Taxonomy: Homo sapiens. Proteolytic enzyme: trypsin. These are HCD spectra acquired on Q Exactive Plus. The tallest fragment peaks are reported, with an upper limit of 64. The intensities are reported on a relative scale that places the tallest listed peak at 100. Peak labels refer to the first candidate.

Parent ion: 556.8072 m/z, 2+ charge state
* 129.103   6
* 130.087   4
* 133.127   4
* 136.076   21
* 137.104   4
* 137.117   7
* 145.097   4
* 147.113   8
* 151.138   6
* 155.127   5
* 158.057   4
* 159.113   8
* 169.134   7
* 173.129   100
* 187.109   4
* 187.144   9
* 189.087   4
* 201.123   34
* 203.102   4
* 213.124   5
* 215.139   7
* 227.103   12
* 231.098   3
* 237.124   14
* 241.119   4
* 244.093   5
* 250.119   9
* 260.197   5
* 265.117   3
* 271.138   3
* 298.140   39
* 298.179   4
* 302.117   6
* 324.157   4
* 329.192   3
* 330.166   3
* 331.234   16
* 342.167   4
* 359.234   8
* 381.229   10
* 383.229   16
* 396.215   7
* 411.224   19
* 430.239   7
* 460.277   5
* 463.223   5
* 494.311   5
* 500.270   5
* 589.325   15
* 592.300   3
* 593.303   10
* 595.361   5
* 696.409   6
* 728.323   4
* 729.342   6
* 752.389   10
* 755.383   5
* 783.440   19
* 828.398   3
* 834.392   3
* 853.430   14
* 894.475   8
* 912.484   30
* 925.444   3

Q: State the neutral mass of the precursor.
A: Result 1111.600 Da; calc: (m/z − 1.00728) × 2.

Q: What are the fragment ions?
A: 133.127: y1-H2O | 151.138: y1 | 173.129: a2 | 201.123: b2 | 330.166: b3 | 381.229: y3 | 494.311: y4 | 595.361: y5 | 696.409: y6 | 783.440: y7 | 894.475: y8-H2O | 912.484: y8

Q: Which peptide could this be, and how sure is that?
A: SLESTTLTEK(+4.03), 99%

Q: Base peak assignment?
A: Peak m/z 173.129 -> a2: the first 2 residues (SL), charge 1+, minus CO.

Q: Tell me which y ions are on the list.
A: y1, y3, y4, y5, y6, y7 and y8.